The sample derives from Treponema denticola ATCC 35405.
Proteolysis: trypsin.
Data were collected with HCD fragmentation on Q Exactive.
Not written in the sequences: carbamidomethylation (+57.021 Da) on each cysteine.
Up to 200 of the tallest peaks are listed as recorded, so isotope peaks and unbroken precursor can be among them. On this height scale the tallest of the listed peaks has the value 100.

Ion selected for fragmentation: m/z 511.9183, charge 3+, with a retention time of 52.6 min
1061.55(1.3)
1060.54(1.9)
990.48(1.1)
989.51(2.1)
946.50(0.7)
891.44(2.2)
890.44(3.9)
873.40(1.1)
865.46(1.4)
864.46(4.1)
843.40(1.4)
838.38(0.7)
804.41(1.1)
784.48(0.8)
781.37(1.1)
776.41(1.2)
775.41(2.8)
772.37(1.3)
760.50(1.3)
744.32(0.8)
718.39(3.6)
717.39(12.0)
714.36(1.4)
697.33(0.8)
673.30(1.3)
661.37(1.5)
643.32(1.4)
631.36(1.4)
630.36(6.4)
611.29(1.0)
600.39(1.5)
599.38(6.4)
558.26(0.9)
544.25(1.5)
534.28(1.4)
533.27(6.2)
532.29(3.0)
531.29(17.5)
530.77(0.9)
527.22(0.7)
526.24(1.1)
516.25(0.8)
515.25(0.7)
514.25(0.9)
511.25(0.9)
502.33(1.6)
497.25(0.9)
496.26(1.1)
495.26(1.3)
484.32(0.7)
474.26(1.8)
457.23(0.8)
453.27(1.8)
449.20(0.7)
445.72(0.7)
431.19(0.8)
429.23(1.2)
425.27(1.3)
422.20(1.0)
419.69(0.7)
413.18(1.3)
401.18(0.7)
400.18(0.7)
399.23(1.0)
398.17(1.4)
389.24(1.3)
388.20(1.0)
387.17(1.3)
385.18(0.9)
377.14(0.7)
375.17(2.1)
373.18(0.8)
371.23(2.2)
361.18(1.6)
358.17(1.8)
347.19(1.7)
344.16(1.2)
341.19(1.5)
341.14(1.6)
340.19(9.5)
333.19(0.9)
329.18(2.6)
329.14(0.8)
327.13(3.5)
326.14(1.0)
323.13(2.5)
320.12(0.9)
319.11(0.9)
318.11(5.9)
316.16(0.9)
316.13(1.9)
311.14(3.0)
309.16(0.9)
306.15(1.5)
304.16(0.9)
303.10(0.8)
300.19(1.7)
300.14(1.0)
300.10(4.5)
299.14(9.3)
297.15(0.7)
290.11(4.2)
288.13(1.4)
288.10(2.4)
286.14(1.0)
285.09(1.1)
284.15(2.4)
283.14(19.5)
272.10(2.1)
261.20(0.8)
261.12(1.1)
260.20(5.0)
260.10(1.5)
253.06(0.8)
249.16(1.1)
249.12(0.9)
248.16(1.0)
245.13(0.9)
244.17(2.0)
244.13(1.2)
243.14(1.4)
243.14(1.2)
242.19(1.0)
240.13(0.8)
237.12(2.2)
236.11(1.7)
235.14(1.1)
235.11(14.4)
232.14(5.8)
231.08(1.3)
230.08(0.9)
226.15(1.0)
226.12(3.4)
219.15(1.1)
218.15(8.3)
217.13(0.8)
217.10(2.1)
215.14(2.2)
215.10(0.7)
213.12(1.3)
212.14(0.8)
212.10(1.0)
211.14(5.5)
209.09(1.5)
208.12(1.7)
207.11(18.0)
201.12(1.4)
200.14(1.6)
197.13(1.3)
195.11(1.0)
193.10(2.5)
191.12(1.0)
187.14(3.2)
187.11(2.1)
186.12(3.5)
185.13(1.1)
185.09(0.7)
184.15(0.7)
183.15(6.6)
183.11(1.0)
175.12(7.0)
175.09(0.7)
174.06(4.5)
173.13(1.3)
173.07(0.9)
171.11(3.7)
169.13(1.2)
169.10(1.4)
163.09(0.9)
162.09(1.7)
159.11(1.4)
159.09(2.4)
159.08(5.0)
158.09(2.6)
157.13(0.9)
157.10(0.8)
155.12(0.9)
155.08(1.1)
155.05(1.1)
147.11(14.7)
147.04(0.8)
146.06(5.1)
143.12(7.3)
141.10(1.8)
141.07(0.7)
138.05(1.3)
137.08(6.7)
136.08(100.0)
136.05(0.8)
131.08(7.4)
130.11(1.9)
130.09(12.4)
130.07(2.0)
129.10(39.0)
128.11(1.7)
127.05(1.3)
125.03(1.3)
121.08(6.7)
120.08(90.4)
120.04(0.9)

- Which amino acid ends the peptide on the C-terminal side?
  K (lysine).

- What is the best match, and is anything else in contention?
  FYYAVDNKWEAK
Reliability: 0.99

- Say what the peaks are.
    120.08 imm F
  121.08 imm F M+1
  129.10 y1-H2O
  130.09 y1-NH3
  130.11 y1-H2O M+1
  136.08 imm Y
  137.08 imm Y M+1
  143.12 internal AV-CO
  147.11 y1
  159.09 imm W
  171.11 internal AV
  187.11 internal VD-CO
  200.14 y2-H2O
  201.12 y2-NH3
  207.11 internal YA-CO
  208.12 internal YA-CO M+1
  215.10 internal VD
  218.15 y2
  219.15 y2 M+1
  230.08 internal DN
  235.11 internal YA
  236.11 internal YA M+1
  243.14 internal NK
  283.14 a2
  284.15 a2 M+1
  286.14 internal AVD
  288.13 internal WE-CO
  299.14 internal YY-CO
  300.14 internal YY-CO M+1
  311.14 b2
  316.13 internal WE
  327.13 internal YY
  329.14 internal VDN
  329.18 y3-H2O
  347.19 y3
  358.17 internal DNK
  387.17 internal WEA
  388.20 y6++
  398.17 internal YYA
  429.23 internal NKW
  445.72 y7++
  449.20 internal YAVD
  495.26 y8++
  516.25 y4-NH3
  530.77 y9++
  533.27 y4
  534.28 y4 M+1
  544.25 internal DNKW
  661.37 y5
  775.41 y6
  890.44 y7
  891.44 y7 M+1
  989.51 y8
  1060.54 y9
  1061.55 y9 M+1
Likely co-fragmented peptide: SAFSVGLEGR/2 at m/z 511.77, with b2 159.08, y1 175.12, y2 232.14, b3 306.15, y3 361.18, y5 531.29, y6 630.36, y7 717.39, y8 864.46